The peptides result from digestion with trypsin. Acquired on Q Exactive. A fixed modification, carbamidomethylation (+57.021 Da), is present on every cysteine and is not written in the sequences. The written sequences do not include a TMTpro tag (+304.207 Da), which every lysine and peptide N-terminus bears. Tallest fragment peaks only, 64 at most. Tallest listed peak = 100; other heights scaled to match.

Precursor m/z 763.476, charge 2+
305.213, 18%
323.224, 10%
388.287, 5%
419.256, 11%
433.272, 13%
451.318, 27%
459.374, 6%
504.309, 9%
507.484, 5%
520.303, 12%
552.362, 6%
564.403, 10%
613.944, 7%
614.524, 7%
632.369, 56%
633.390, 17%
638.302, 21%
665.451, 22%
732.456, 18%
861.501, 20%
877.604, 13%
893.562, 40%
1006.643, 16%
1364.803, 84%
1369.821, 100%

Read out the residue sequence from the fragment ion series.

The precursor sits at m/z 763.476 with charge 2+, so the neutral mass is 1524.937 Da.

y series, read from the C-terminus, beginning at water plus a proton (19.018):
y1 451.318: +432.300 = K(+304.21)
y2 564.403: +113.085 = L/I
y3 665.451: +101.048 = T
y5 893.562: +228.111 = a gap that could be D + L/I, or E + V, or M + P
y6 1006.643: +113.081 = L/I
Difference between MH+ and the last y ion: 519.30 = a gap that could be N + T, or Q + S, after taking off the terminal +304.21

b ions read from the N-terminal end; the starting point is a proton (1.007):
b1 419.256: +418.249 = N with the terminal +304.21
b2 520.303: +101.047 = T
b3 633.390: +113.087 = L/I
b4 732.456: +99.066 = V
b5 861.501: +129.045 = E
Last b -> MH+ - H2O (whole peptide): 646.43 = residues not identified by this step

Peptide matched to the spectrum: NTIVETLK, computed mass 1524.937 Da. The ladders do not distinguish L from I.

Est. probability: 0.99
Annotated peaks:
mz,ion
305.21,cleaved tag
419.26,b1
451.32,y1
520.30,b2
564.40,y2
633.39,b3
665.45,y3
732.46,b4
861.50,b5
893.56,y5
1006.64,y6